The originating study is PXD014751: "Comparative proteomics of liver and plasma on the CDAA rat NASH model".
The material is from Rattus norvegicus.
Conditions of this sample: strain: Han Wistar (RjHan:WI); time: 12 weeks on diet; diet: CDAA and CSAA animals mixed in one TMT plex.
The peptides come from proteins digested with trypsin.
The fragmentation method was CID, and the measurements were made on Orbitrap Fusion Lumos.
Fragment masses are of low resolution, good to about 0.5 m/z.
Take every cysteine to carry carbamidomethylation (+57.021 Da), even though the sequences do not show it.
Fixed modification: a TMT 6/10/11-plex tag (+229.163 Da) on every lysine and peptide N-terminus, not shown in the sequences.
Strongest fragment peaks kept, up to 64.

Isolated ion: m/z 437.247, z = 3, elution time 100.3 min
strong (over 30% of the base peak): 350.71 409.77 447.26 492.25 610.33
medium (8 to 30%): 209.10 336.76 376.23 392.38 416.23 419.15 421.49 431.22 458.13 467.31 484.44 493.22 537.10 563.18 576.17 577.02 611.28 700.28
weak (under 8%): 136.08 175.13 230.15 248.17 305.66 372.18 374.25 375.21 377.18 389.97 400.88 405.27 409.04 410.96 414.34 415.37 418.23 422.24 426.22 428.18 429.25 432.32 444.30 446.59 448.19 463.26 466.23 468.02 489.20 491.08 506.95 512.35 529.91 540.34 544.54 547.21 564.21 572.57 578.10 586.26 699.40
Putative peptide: FDAHYAK - almost certain
PTMs: only the fixed ones; Calculated monoisotopic mass: 1308.7232 Da; Cleavages seen: 6 of 6; From protein: Sulfotransferase 1A1 (Sult1a1, P17988); Order not fixed by the main ion series: none
Peak assignments: 136.08 immonium Y; 350.71 b4++; 374.25 y4++; 376.23 y1+; 409.77 y5++; 431.22 precursor-H2O+++; 447.26 y2+; 448.19 y2+ isotope; 467.31 y6++; 492.25 b2+; 493.22 b2+ isotope; 563.18 b3+; 564.21 b3+ isotope; 610.33 y3+; 611.28 y3+ isotope; 700.28 b4+